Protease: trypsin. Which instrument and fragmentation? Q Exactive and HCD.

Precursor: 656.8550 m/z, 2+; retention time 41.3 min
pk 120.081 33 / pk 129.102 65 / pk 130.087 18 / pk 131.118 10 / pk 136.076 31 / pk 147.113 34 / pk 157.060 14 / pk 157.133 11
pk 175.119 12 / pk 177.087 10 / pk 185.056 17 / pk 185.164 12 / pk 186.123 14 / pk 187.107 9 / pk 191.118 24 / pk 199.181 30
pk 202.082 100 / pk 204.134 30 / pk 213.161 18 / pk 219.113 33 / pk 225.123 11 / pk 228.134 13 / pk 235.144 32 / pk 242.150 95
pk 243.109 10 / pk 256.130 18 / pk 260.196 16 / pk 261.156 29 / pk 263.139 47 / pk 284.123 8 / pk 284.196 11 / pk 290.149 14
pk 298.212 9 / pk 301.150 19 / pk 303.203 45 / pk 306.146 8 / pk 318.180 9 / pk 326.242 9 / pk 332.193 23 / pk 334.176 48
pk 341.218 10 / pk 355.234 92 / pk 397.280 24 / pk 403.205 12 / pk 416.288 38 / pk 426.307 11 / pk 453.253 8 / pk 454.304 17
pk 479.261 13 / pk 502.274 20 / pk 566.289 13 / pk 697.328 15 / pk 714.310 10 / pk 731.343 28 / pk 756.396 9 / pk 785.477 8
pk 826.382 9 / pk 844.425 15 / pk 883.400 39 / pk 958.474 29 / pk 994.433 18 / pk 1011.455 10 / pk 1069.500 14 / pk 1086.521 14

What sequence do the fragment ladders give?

Given a precursor m/z of 656.8550 and a charge of 2+, the neutral mass equals 1311.695 Da.

The y series goes from the C-terminus, and its starting value is water plus a proton (19.018):
y1 175.119: +156.101 = R
y3 403.205: +228.086 = a gap that fits M + P, or N + N (order open)
y4 502.274: +99.069 = V
y6 731.343: +229.069 = a gap that fits D + N (order open)
y7 844.425: +113.082 = L/I
y8 958.474: +114.049 = N
y9 1086.521: +128.047 = Q
Step from the last y ion to MH+: 226.18 = tentatively L/I + L/I

What the steps support is [226.18 Da]QNL[229.069 Da]V[228.086 Da]R; they leave the rest open. Any L could be I.

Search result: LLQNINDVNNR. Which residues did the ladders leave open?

LL weighs 226.168, for the gap of 226.18.
ND weighs 229.070, for the gap of 229.069.
NN weighs 228.086, for the gap of 228.086.
The peptide's calculated mass is 1311.690 Da.

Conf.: 0.99
Identified fragments: y1 175.119, a2 199.181, b3 355.234, y3 403.205, y4 502.274, y6-17 714.310, y6 731.343, y7 844.425, y8 958.474, y9-17 1069.500, y9 1086.521